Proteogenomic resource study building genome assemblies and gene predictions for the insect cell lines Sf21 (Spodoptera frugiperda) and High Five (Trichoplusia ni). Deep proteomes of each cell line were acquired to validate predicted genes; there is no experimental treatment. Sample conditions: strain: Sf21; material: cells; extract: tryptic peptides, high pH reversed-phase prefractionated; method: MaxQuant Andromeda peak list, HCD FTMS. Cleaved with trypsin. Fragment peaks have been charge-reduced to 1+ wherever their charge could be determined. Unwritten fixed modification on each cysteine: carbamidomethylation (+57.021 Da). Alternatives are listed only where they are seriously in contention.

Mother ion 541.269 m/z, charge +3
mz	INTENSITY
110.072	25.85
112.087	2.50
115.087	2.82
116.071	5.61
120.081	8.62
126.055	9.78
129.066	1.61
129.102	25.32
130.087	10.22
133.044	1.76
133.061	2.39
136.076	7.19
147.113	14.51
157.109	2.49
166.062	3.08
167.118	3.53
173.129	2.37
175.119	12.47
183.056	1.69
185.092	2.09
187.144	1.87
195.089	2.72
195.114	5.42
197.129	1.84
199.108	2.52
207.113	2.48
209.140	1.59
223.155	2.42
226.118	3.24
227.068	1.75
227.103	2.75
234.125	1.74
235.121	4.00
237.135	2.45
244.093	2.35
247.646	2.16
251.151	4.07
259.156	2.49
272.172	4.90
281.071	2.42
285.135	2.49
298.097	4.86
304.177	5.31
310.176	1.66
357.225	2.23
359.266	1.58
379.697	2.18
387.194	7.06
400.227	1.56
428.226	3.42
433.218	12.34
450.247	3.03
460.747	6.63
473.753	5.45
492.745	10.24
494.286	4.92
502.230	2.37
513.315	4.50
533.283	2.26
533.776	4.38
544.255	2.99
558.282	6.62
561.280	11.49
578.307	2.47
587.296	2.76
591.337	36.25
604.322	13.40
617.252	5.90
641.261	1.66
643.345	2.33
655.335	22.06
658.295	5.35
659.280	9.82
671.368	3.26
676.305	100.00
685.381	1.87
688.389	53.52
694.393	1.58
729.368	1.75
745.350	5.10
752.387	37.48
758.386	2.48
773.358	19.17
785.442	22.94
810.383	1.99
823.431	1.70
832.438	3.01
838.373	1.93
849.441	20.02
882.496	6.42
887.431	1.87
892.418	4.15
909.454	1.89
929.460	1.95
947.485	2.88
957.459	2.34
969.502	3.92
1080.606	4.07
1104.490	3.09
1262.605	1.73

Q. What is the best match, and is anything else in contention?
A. RFEQDPPPPHVM[+15.9949]R
Certainty: 0.99

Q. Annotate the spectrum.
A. 175.12 [y(1) +R] | 558.28 [y(4) +HVM[+15.9949]] | 655.34 [y(5) +P] | 752.39 [y(6) +P] | 849.44 [y(7) +P] | 473.75 [y(8)^2 +P] | 304.18 [b(2) +RF] | 433.22 [b(3) +E] | 561.28 [b(4) +Q] | 676.31 [b(5) +D] | 773.36 [b(6) +P] | 157.11 [y(1)-18] | 357.23 [y(3)-64] | 494.29 [y(4)-64] | 591.34 [y(5)-64] | 688.39 [y(6)-64] | 785.44 [y(7)-64] | 882.50 [y(8)-64] | 929.46 [y(8)-17] | 544.26 [b(4)-17] | 658.30 [b(5)-18] | 659.28 [b(5)-17] | 533.28 [a(4)] | 167.12 [PP-28 internal] | 195.11 [PP internal] | 209.14 [HV-28 internal] | 235.12 [PH internal] | 237.14 [HV internal] | 244.09 [QD internal] | 110.07 [imm. H] | 112.09 [imm. R-17] | 120.08 [imm. F]